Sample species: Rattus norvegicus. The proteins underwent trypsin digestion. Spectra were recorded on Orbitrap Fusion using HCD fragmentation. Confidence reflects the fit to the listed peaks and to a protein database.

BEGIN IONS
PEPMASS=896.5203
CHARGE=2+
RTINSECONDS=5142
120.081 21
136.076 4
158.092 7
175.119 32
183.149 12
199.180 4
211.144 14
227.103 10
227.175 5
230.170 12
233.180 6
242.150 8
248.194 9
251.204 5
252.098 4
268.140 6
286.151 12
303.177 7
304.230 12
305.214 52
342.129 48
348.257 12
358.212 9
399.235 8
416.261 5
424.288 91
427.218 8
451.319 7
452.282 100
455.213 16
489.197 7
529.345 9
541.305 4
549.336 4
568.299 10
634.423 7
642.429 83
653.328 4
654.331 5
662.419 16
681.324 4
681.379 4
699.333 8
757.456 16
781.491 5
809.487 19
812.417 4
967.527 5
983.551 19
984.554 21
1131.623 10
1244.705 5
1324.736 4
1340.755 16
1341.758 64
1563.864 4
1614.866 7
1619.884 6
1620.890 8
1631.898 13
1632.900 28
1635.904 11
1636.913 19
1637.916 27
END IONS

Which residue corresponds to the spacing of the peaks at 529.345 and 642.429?
Here the gap is 113.084, a match for leucine or isoleucine (L/I) with its residue mass of 113.084.

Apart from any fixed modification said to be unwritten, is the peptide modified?
Yes, the peptide bears a TMTpro tag on the N-terminus.

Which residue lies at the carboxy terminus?
Arginine, symbol R.

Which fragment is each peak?
| m/z | ion |
|---|---|
| 175.119 | y_1 |
| 303.177 | y_2 |
| 416.261 | y_3 |
| 529.345 | y_4 |
| 642.429 | y_5 |
| 757.456 | y_6 |
| 983.551 | y_8 |
| 1340.755 | y_11 |
| 452.282 | b_1 |
| 549.336 | b_2 |
| 662.419 | b_3 |
| 809.487 | b_4 |
| 158.092 | y_1-NH3 |
| 286.151 | y_2-NH3 |
| 399.235 | y_3-NH3 |
| 424.288 | a_1 |
| 634.423 | a_3 |
| 781.491 | a_4 |
| 183.149 | int PL-CO |
| 199.180 | int IL-CO |
| 211.144 | int PL |
| 227.103 | int PE |
| 227.175 | int IL |
| 242.150 | int LQ |
| 342.129 | int PED |
| 358.212 | int PLF |
| 455.213 | int PEDI |
| 489.197 | int FPED |
| 568.299 | int PEDIL |
| 681.379 | int PEDILL |
| 699.333 | int PLFPED |
| 120.081 | imm. F |
| 305.214 | tag ion |
| 984.554 | y_8+i |

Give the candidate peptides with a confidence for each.
[TMTpro]-FPLFPEDILLQR (very high)

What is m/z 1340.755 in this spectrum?
The annotation at m/z 1340.755 is y_11, which stands for the last 11 residues (PLFPEDILLQR), charge 1+.

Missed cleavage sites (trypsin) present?
Zero missed sites.